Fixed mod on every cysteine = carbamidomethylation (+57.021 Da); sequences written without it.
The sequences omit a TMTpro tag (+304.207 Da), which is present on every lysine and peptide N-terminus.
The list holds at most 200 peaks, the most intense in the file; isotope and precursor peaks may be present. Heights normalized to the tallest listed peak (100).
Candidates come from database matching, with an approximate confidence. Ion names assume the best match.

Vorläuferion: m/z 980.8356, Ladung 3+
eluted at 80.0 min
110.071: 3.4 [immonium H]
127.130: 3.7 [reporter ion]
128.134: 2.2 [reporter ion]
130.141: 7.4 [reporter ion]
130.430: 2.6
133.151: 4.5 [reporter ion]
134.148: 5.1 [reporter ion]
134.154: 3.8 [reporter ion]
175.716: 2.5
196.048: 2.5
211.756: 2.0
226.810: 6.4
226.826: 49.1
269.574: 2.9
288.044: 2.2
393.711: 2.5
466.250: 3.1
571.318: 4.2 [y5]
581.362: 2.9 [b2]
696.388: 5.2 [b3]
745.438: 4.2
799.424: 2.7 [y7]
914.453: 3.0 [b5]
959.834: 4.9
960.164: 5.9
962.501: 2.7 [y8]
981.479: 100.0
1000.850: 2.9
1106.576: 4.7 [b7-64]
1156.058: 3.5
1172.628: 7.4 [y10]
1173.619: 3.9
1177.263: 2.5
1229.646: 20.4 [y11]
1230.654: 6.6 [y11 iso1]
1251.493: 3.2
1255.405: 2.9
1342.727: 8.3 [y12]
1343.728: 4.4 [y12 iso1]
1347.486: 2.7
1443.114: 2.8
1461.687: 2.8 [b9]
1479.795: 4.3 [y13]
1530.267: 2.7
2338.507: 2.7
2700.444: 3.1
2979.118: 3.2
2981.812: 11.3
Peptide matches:
* YLDM[Oxidation]AQQYQHLGPLYEVPEGLR (confidence 0.90)
Modifications: oxidation on M4; Monoisotopic mass: 2939.4812 Da; Precursor mass error: +1.3 ppm; Residues whose order the peaks leave open: Y1-L2, M4-A5, Q6-Q9, P13-L14, E16-V17, P18-R22

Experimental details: Protease used: trypsin. Instrument used: Orbitrap Fusion Lumos.